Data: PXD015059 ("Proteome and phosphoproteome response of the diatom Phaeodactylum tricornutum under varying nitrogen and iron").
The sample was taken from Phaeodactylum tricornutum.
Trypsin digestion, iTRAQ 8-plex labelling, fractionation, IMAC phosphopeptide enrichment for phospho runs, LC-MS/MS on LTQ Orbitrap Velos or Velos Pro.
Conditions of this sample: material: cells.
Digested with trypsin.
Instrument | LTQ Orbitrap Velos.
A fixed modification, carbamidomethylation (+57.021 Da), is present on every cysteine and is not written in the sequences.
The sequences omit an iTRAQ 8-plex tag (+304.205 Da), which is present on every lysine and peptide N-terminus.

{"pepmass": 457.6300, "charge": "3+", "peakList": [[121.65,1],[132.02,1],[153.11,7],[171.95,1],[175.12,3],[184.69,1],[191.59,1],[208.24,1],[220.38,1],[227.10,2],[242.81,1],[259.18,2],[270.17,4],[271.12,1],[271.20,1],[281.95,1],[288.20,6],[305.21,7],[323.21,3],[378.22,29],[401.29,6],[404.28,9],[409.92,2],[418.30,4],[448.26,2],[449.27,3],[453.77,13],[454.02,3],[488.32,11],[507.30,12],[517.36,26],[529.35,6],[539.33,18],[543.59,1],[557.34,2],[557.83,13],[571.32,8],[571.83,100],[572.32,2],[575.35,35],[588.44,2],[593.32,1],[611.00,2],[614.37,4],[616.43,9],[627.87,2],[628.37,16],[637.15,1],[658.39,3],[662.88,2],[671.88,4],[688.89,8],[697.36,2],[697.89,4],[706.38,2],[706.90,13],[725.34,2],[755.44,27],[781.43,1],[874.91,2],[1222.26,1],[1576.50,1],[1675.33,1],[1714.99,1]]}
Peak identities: y_6++ 378.22 | y_6+ 755.44 | b_2+ 517.36 | b_3+ 616.43 | b_1+ 404.28 | intact tag 305.21 | y_4+ 529.35 | y_2+ 288.20 | y_5+ 658.39 | y_1+ 175.12 | a_3+ 588.44
Best match: VLVPEIQLR
Est. probability: 0.98
PTMs: only the fixed ones
Chemical formula: C56[13C]7H111N16[15N]O16
Theoretical neutral mass: 1369.8600 Da
Intensity explained: 27%
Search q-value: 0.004
Measured neutral mass: 1369.868 Da
Residues the ladder does not order: I6-Q7